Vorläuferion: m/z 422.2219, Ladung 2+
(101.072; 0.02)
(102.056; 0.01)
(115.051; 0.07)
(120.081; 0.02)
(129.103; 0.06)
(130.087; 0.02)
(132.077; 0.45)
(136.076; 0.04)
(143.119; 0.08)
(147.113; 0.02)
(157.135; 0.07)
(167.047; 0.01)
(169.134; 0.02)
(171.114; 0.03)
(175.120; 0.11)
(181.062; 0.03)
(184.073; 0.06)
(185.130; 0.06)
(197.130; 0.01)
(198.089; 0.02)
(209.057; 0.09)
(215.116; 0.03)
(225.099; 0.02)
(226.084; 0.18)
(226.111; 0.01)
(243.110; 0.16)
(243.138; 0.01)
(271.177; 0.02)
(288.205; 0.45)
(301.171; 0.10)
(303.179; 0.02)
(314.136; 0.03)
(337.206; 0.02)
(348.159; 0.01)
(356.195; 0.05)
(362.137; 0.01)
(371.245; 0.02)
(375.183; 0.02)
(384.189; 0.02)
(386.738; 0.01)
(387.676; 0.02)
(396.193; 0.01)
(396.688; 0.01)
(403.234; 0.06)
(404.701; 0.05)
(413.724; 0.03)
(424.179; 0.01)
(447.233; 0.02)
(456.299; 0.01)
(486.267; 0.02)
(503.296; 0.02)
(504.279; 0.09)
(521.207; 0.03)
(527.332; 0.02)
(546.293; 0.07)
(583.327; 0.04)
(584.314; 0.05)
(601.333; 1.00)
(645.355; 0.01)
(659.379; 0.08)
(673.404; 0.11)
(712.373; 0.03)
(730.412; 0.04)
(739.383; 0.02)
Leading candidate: NQPTDLR, firm, 99%
Mods: none; Explained intensity: 55%; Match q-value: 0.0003; Protein: Hydrogenase iron-sulfur subunit (C3Y92_00570, A0A4P6HF81); Protein positions: 33-39; Specificity: one end was not made by the enzyme
Annotation: 101.072 Q immonium | 175.120 y1 | 215.116 a2 | 225.099 b2-H2O | 226.084 b2-NH3 | 243.110 b2 | 271.177 y2-NH3 | 288.205 y2 | 301.171 y5++ | 314.136 int PTD | 356.195 y6-H2O++ | 403.234 y3 | 486.267 y4-H2O | 504.279 y4 | 583.327 y5-H2O | 601.333 y5 | 712.373 y6-NH3

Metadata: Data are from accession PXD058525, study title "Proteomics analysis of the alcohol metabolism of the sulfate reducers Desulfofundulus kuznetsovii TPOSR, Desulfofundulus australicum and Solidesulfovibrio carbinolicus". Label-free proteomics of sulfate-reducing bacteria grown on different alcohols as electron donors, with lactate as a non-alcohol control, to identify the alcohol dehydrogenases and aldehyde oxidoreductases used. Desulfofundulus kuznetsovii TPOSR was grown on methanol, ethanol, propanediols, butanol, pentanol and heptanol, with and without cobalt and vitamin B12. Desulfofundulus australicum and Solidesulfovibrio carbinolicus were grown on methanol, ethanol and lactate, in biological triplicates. Conditions of this sample: material: cells; genotype: wild type; treatment: electron donor: methanol; dose: 20 mM; medium: sulfate basal medium with cobalt and vitamin B12; time: mid-exponential phase. The peptides result from digestion with trypsin. The spectra come from Orbitrap Exploris 480, and fragmentation was by HCD.